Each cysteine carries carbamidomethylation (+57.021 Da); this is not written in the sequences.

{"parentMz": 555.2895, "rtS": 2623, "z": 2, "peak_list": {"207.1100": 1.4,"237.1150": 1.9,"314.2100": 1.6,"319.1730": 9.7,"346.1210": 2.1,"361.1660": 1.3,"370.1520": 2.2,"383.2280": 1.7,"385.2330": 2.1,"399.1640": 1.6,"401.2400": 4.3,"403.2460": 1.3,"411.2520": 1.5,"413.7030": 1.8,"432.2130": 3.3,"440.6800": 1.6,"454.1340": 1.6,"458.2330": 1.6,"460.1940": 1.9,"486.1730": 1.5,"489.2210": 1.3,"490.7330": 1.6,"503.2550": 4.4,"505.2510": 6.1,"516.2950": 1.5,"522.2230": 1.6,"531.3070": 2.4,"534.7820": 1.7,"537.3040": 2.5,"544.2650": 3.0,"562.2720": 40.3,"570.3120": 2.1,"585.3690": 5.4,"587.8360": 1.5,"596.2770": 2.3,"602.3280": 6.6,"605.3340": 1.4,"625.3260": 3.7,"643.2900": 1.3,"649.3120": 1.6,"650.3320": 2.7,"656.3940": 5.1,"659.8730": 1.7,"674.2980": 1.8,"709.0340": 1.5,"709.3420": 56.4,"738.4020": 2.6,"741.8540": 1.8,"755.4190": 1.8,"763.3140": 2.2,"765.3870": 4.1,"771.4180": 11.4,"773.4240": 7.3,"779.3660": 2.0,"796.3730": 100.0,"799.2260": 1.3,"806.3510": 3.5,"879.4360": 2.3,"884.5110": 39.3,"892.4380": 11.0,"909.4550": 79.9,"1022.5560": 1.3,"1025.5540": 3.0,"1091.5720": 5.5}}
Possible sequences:
* SILSFGWSGR: 0.99
Mass error: -1.9 ppm
Matched intensity: 66%
Bond coverage: 7 of 9
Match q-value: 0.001
Precursor neutral mass: 1108.564 Da
Explained peaks: 314.2100 b3; 319.1730 y3; 383.2280 b4-H2O; 401.2400 b4; 503.2550 y9-NH3++; 505.2510 y4; 544.2650 y5-H2O; 562.2720 y5; 605.3340 b6; 709.3420 y6; 796.3730 y7; 892.4380 y8-NH3; 909.4550 y8; 1022.5560 y9

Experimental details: This one is from Flavobacterium johnsoniae. Digest: trypsin. Measurements were performed with timsTOF Pro as the instrument.